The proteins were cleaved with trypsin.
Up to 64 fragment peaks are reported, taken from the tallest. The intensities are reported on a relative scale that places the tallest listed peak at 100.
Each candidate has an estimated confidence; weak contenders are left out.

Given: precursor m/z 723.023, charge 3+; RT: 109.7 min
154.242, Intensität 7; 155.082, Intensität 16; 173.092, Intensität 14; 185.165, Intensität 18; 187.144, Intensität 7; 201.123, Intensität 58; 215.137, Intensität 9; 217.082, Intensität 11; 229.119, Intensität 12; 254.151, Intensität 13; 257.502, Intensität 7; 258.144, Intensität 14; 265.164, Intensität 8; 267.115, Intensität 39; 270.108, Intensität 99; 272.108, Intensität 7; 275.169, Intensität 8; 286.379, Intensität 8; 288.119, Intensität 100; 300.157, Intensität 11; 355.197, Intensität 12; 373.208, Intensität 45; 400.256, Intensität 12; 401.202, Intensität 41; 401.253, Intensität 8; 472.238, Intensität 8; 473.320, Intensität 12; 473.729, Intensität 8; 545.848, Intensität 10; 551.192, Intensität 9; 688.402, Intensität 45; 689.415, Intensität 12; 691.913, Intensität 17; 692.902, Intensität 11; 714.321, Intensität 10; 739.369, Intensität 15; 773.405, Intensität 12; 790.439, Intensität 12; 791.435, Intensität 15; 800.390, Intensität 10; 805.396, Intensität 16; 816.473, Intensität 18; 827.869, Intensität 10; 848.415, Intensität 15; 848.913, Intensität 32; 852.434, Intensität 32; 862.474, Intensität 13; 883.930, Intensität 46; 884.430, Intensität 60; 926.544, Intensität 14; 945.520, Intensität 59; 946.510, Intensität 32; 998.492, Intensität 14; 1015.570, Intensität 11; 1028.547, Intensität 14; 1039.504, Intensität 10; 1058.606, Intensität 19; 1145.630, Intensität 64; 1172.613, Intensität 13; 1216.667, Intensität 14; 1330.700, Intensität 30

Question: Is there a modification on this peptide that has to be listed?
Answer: Yes, namely oxidation on M8.

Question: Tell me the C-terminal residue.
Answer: K = lysine.

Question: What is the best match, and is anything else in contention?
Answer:
#1 ATDIASMM[+15.9949]NASIEQSQGLRK | 0.85
#2 ATDIASM[+15.9949]MNASIEQSQGLRK | 0.15
The fragments leave the site open.

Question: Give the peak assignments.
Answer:
m/z 155.082: b2-H2O
m/z 173.092: b2
m/z 201.123: int. SI
m/z 217.082: int. TD
m/z 229.119: int. DI
m/z 270.108: b3-H2O
m/z 288.119: b3
m/z 300.157: int. DIA
m/z 373.208: a4
m/z 401.202: b4
m/z 472.238: b5
m/z 473.320: y4
m/z 688.402: y6
m/z 739.369: y13^2
m/z 816.473: y7
m/z 848.415: y15^2
m/z 883.930: y16^2
m/z 884.430: y16^2 iso1
m/z 945.520: y8
m/z 1039.504: y19-H2O^2
m/z 1058.606: y9
m/z 1145.630: y10
m/z 1216.667: y11
m/z 1330.700: y12

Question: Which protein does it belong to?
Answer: Methyl-accepting chemotaxis protein TlpB (tlpB, A0AAE7AND4, Helicobacter pylori), residues 329 to 348; it is shared, with other genes numbering 2.